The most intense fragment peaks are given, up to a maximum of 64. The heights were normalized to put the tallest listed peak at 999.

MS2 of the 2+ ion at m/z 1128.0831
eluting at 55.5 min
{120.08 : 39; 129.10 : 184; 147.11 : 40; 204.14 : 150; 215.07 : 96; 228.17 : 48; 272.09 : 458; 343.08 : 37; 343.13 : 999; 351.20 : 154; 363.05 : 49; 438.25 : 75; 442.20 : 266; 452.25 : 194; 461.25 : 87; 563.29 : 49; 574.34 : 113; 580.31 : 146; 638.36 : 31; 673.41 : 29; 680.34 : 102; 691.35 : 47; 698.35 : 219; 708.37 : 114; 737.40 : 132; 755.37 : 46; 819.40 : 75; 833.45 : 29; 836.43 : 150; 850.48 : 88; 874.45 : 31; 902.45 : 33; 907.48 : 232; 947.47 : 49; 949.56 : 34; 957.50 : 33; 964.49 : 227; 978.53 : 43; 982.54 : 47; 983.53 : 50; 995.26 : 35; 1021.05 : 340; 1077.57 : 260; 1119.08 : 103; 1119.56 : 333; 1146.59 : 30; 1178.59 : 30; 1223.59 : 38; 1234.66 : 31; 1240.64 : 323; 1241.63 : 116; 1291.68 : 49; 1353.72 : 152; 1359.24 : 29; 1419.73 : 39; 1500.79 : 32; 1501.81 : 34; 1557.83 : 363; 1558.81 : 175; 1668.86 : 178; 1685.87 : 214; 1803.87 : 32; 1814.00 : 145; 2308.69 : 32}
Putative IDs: {"[Acetyl]-GDGAVKQGFLYLQQQQTFGK": "99%"}
PTMs: acetylation on the N-terminus; Elemental formula: C102H155N27O31; Mass error: +5.9 ppm; Protein: Docking protein 2 (DOK2, O60496); Location: 2-21; Protein's organism: Homo sapiens; Observed mass: 2254.152 Da; Residues whose order the peaks leave open: G1-D2
Annotated peaks: 120.08 -> imm F, 129.10 -> y1-H2O, 147.11 -> y1, 204.14 -> y2, 215.07 -> b2, 228.17 -> internal-VK, 272.09 -> b3, 343.13 -> b4, 351.20 -> y3, 442.20 -> b5, 452.25 -> y4, 461.25 -> internal-KQGF, 563.29 -> y5-NH3, 580.31 -> y5, 680.34 -> b7-H2O, 691.35 -> y6-NH3, 698.35 -> b7, 708.37 -> y6, 755.37 -> b8, 819.40 -> y7-NH3, 836.43 -> y7, 874.45 -> a9, 902.45 -> b9, 907.48 -> y15++, 947.47 -> y8-NH3, 964.49 -> y8, 983.53 -> y17-H2O++, 1021.05 -> y18++, 1077.57 -> y9, 1119.08 -> p-H2O++, 1119.56 -> p-NH3++, 1178.59 -> b11, 1223.59 -> y10-NH3, 1240.64 -> y10, 1291.68 -> b12, 1353.72 -> y11, 1419.73 -> b13, 1500.79 -> y12, 1557.83 -> y13, 1668.86 -> y14-NH3, 1685.87 -> y14

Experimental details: The sample is from Homo sapiens. The protein sample was treated with trypsin for digestion. Note that fragmentation was by HCD.